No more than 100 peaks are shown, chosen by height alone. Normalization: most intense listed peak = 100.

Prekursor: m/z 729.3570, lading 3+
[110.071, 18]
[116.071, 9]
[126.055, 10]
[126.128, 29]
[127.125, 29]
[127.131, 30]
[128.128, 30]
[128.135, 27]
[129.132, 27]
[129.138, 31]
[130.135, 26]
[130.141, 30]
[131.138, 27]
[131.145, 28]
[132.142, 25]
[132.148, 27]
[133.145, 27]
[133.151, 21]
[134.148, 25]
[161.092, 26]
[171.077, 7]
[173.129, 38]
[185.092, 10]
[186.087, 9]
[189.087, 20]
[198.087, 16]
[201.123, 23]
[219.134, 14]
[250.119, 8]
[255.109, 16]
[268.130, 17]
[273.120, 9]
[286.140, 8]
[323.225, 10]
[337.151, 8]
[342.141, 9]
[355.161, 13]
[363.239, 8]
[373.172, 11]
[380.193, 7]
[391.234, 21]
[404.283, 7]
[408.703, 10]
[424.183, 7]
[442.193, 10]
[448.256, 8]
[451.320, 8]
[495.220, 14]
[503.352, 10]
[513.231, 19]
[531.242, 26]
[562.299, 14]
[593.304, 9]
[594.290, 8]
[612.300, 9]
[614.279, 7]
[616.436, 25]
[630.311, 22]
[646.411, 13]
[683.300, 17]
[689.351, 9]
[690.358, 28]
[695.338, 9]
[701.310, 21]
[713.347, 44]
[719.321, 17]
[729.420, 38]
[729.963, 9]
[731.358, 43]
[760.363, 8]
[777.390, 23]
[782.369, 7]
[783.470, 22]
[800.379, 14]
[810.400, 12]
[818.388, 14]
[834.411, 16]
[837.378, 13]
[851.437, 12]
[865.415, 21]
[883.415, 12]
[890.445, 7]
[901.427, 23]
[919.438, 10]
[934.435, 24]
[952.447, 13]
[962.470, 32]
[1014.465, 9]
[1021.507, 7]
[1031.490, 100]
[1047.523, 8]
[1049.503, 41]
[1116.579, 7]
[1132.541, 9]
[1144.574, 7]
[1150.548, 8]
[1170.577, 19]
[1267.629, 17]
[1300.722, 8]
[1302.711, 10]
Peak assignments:
y(2)+	219.134
y(12)+	1170.577
y(13)+	1267.629
b(2)+	189.087
b(3)+	286.140
b(4)+	373.172
b(8)+	719.321
b(9)+	818.388
b(10)+	919.438
y(2)-H2O+	201.123
b(2)-H2O+	171.077
b(3)-H2O+	268.130
b(4)-H2O+	355.161
b(8)-H2O+	701.310
b(9)-H2O+	800.379
b(10)-H2O+	901.427
a(2)+	161.092
tag reporter	126.128
tag reporter	127.125
tag reporter	127.131
tag reporter	128.128
tag reporter	128.135
tag reporter	129.132
tag reporter	129.138
tag reporter	130.135
tag reporter	130.141
tag reporter	131.138
tag reporter	131.145
tag reporter	132.142
tag reporter	132.148
tag reporter	133.145
tag reporter	133.151
tag reporter	134.148
Best candidate: TSPSTSSAVTPPPVGNQSGQSIS
Est. probability: 90%
PTMs: none
Calculated monoisotopic mass: 2185.0499 Da
Error: -0.3 ppm
Share of listed intensity explained: 40%
Protein: Isoform XA of Plasma membrane calcium-transporting ATPase 4 (Atp2b4, Q64542-2)
Order not shown by the fragments: T1-S2, T5-A8, P12-S21, I22-S23

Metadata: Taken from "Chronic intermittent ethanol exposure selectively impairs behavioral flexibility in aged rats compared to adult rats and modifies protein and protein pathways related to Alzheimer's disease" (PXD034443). Organism: Rattus norvegicus. Sample details: material: hippocampus; time: young adult (8 weeks old at start); tmt mix: ethanol gavage and water gavage rats; fraction: 4. For digestion, trypsin was used. Measured on Q Exactive HF.